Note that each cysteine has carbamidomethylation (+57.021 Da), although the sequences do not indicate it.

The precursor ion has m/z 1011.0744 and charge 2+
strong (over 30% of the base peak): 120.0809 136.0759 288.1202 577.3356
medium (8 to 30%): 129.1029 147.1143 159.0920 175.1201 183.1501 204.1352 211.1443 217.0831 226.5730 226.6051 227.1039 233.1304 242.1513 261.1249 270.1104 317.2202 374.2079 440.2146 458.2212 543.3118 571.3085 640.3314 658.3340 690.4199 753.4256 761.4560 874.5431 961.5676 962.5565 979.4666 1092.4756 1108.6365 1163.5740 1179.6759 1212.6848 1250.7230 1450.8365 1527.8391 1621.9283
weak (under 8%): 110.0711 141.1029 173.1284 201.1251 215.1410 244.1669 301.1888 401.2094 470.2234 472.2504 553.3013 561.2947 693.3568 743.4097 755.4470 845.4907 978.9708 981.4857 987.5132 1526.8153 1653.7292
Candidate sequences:
1. SEALGLSLAAFSIALPYIGK (0.99)
Mods: none
Calculated mass: 2020.1245 Da
Precursor mass error: +4.8 ppm
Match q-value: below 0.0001
Stretches of unproven order: S1-E2, P16-Y17
Marked peaks: immonium F at 120.08, y1-H2O at 129.10, immonium Y at 136.08, y1 at 147.11, int LS-CO at 173.13, int LP-CO at 183.15, int LS at 201.13, y2 at 204.14, int LP at 211.14, b2 at 217.08, int PY-CO at 233.13, int ALG at 242.15, int PY at 261.12, b3-H2O at 270.11, b3 at 288.12, y3 at 317.22, int LPY at 374.21, b4 at 401.21, b5-H2O at 440.21, b5 at 458.22, a6 at 543.31, b6-H2O at 553.30, b6 at 571.31, y5 at 577.34, b7-H2O at 640.33, b7 at 658.33, y6 at 690.42, b8-H2O at 753.43, y7 at 761.46, y8 at 874.54, y9 at 961.57, y10 at 1108.64, y11 at 1179.68, y12 at 1250.72, y14 at 1450.84

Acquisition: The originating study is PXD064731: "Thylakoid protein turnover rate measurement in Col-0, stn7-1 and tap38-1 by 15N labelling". Derived from Arabidopsis thaliana. The study asks how state transitions affect thylakoid protein turnover in Arabidopsis. In vivo 15N labelling was used to measure turnover rates in wild type Col-0 and in stn7-1 and tap38-1 knockout mutants, which are locked in State I and State II respectively. Only two wild-type runs, at labelling time points T0 and T1, are present here. The sample: strain: Col-0; genotype: wild type; treatment: 15N metabolic labelling. Peptides were produced with trypsin as the protease. Instrument = Orbitrap Exploris 240; fragmentation = HCD.